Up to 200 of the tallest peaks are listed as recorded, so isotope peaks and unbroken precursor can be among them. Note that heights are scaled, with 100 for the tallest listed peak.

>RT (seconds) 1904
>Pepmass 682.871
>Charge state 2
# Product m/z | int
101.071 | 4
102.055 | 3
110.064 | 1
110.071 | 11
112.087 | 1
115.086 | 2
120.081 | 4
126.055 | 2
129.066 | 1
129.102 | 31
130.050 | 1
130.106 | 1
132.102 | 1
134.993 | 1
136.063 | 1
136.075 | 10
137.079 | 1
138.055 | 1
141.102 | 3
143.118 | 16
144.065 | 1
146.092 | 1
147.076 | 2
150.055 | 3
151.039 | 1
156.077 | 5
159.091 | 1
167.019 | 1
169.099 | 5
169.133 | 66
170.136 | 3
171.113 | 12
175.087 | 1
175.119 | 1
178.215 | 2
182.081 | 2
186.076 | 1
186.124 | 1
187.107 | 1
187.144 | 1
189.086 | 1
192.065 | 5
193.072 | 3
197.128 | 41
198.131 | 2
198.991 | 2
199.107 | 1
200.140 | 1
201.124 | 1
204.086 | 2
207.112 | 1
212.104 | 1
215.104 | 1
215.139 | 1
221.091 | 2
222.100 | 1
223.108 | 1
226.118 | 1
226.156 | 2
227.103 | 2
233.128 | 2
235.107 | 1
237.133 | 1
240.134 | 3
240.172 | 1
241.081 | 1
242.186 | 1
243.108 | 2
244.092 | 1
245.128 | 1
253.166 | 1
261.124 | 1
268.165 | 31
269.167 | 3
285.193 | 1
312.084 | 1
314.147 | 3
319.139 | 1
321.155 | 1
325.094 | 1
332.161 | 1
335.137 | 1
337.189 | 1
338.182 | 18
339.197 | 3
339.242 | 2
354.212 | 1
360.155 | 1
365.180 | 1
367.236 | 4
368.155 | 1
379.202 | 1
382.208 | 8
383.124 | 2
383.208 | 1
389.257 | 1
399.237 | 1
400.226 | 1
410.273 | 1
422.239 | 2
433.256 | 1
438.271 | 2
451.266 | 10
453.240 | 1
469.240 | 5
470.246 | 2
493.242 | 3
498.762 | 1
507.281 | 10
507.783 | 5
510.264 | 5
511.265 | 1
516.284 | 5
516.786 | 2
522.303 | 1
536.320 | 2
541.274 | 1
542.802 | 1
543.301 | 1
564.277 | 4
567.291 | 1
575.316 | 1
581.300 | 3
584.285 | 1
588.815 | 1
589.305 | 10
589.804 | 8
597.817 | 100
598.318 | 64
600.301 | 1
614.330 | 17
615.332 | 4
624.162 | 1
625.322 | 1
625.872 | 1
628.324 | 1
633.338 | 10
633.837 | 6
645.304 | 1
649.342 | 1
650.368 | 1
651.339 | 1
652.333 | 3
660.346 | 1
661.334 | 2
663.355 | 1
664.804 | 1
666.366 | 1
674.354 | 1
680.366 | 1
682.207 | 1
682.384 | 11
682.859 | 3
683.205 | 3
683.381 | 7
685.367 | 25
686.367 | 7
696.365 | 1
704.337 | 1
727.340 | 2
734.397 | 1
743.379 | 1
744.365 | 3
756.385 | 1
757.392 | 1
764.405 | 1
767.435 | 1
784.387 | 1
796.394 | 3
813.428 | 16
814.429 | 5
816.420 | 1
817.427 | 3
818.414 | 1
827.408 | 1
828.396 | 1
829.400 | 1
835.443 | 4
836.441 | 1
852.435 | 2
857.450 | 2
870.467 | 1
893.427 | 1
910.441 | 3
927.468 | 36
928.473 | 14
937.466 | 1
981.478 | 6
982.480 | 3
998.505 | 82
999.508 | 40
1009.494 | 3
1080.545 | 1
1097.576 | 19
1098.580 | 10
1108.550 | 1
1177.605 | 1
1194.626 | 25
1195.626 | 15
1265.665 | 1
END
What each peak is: 101.071 -> imm Q, 112.087 -> imm R-NH3, 136.075 -> imm Y, 137.079 -> imm Y iso1, 141.102 -> int AP-CO, 143.118 -> a2, 169.099 -> int AP, 169.133 -> int PV-CO, 170.136 -> int PV-CO iso1, 171.113 -> b2, 182.081 -> y1, 197.128 -> int PV, 198.131 -> int PV iso1, 207.112 -> int AY-CO, 235.107 -> int AY, 240.172 -> a3, 243.108 -> int NQ, 268.165 -> b3, 269.167 -> b3 iso1, 314.147 -> int ANQ, 321.155 -> y2-NH3, 338.182 -> y2, 339.242 -> a4, 367.236 -> b4, 382.208 -> int PVAN, 383.208 -> int PVAN iso1, 410.273 -> a5, 433.256 -> y3-H2O, 438.271 -> b5, 451.266 -> y3, 510.264 -> int PVANQ, 511.265 -> int PVANQ iso1, 581.300 -> int PVANQA, 589.305 -> y10-NH3(2+), 589.804 -> y10-NH3(2+) iso1, 597.817 -> y10(2+), 598.318 -> y10(2+) iso1, 614.330 -> y4, 615.332 -> y4 iso1, 633.338 -> y11(2+), 633.837 -> y11(2+) iso1, 674.354 -> precursor-NH3(2+), 680.366 -> b7, 685.367 -> y5, 686.367 -> y5 iso1, 796.394 -> y6-NH3, 813.428 -> y6, 814.429 -> y6 iso1, 910.441 -> y7-NH3, 927.468 -> y7, 928.473 -> y7 iso1, 981.478 -> y8-NH3, 982.480 -> y8-NH3 iso1, 998.505 -> y8, 999.508 -> y8 iso1, 1080.545 -> y9-NH3, 1097.576 -> y9, 1098.580 -> y9 iso1, 1177.605 -> y10-NH3, 1194.626 -> y10, 1195.626 -> y10 iso1, 1265.665 -> y11
Possible peptides:
1. VAPVANQAYIRY - firm
Bond coverage: 11 of 11
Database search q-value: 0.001
Source protein: Larval cuticle protein A2B-like (LOC103516677, A0A1S3DFD7)
Position in protein: 131-142
Organism: Diaphorina citri
Neutral mass: 1363.727 Da

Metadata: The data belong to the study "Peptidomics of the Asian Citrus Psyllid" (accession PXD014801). Organism(s): Diaphorina citri. The peptides under study were measured in the absence of a protease digestion step. The data come from Orbitrap Fusion Lumos.